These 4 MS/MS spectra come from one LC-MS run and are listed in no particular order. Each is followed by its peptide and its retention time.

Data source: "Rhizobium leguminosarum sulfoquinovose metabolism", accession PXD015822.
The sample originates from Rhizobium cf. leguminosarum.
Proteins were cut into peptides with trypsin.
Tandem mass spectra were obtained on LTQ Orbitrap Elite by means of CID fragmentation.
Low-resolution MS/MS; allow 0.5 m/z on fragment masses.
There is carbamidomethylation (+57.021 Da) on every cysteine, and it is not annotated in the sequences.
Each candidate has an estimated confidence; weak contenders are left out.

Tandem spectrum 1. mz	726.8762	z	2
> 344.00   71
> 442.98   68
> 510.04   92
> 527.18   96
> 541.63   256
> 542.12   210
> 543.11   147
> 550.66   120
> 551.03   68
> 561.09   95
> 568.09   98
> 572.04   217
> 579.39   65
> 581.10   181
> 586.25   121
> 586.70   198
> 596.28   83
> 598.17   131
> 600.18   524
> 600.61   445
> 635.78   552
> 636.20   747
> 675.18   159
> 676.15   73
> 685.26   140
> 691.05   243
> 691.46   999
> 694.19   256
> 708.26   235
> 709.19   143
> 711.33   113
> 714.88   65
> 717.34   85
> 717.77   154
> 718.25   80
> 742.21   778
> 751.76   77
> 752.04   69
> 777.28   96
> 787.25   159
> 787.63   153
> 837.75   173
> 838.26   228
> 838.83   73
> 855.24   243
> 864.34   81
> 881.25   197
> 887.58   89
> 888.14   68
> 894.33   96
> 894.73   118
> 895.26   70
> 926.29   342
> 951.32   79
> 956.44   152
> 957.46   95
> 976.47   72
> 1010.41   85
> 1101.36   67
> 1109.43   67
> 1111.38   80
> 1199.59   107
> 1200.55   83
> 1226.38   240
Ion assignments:
* 344.00 = y3
* 442.98 = y4
* 510.04 = b5-NH3
* 527.18 = b5
* 572.04 = y5
* 581.10 = b6-NH3
* 598.17 = b6
* 685.26 = y6
* 694.19 = b7-NH3
* 711.33 = b7
* 717.77 = p-H2O^2
* 742.21 = y7
* 855.24 = y8
* 864.34 = b9-NH3
* 881.25 = b9
* 926.29 = y9
* 1010.41 = b10
* 1109.43 = b11
* 1111.38 = y11
* 1226.38 = y12
Top candidate: IIDNAALGLEVHGM, 0.99
RT (min): 75.1

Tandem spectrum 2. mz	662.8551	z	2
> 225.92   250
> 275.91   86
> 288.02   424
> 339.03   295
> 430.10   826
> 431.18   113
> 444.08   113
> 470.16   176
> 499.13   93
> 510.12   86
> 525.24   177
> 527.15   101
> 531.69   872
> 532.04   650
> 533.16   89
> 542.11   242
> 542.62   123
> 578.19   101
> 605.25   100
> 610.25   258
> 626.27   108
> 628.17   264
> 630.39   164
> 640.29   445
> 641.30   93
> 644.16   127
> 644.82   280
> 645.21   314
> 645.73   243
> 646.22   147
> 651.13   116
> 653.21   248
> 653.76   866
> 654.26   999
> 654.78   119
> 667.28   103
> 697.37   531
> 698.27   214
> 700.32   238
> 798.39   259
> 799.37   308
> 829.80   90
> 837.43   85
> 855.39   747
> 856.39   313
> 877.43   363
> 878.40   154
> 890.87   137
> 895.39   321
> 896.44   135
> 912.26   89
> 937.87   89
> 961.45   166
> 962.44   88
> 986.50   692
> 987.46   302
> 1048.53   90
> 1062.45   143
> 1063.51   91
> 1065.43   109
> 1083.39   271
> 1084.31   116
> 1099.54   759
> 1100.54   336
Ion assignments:
* 225.92 = b2
* 339.03 = b3
* 430.10 = y4
* 431.18 = y4 iso1
* 470.16 = b4
* 499.13 = a5
* 510.12 = b5-NH3
* 525.24 = y5-H2O
* 527.15 = b5
* 610.25 = b6-H2O
* 628.17 = b6
* 640.29 = y6
* 641.30 = y6 iso1
* 654.26 = p-H2O^2
* 667.28 = b7-H2O
* 697.37 = y7
* 698.27 = y7 iso1
* 798.39 = y8
* 855.39 = y9
* 856.39 = y9 iso1
* 877.43 = b9-H2O
* 895.39 = b9
* 896.44 = b9 iso1
* 986.50 = y10
* 987.46 = y10 iso1
* 1099.54 = y11
* 1100.54 = y11 iso1
Top candidate: PQIMGTGPIPASR, 0.99
RT (min): 45.0

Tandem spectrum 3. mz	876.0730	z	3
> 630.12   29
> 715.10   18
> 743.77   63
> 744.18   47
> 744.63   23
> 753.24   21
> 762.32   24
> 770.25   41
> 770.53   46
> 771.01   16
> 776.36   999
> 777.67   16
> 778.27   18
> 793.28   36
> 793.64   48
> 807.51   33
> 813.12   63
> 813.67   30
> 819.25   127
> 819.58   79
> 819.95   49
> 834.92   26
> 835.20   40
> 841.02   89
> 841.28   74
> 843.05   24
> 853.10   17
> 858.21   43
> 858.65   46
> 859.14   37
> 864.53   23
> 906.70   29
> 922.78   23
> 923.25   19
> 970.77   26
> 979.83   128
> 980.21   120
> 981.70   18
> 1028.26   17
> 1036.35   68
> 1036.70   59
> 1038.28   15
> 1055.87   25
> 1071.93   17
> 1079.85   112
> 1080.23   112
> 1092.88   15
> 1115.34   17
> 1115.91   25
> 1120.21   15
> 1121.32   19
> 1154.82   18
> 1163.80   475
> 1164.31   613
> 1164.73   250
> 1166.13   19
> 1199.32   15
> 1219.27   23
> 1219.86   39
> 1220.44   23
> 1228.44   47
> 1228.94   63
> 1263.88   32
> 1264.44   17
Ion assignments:
* 762.32 = y6
* 776.36 = y21^3
* 979.83 = y17^2
* 1036.70 = y18^2
* 1080.23 = y19^2
* 1164.31 = y21^2
Top candidate: VAEPASLNQMVGGLSWSHMDEPDR, 0.99
RT (min): 81.4

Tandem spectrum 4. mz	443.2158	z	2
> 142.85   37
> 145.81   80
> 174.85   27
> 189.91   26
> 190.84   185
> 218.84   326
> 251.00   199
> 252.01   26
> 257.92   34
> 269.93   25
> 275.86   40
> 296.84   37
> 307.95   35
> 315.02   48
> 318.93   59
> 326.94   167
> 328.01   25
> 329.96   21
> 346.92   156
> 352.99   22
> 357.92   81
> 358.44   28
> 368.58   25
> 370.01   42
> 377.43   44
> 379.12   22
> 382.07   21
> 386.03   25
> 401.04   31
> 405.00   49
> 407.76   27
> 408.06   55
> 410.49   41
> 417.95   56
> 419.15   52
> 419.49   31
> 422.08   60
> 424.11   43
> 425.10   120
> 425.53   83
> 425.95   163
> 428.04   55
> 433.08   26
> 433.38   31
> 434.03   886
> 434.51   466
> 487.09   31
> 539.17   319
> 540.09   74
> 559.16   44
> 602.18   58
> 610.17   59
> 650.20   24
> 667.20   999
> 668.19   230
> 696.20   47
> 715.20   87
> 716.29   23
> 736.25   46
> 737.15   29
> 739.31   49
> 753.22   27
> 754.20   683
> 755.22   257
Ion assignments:
* 189.91 = y2
* 190.84 = a2
* 218.84 = b2
* 257.92 = b3-H2O
* 275.86 = b3
* 326.94 = y3
* 346.92 = b4
* 428.04 = b5-H2O
* 434.03 = p-H2O^2
* 539.17 = y5
* 540.09 = y5 iso1
* 559.16 = b6
* 610.17 = y6
* 650.20 = y7-NH3
* 667.20 = y7
* 668.19 = y7 iso1
* 696.20 = b7
* 736.25 = y8-H2O
* 753.22 = b8
* 754.20 = y8
* 755.22 = y8 iso1
Top candidate: MSGAVIHGN, 0.99
RT (min): 21.6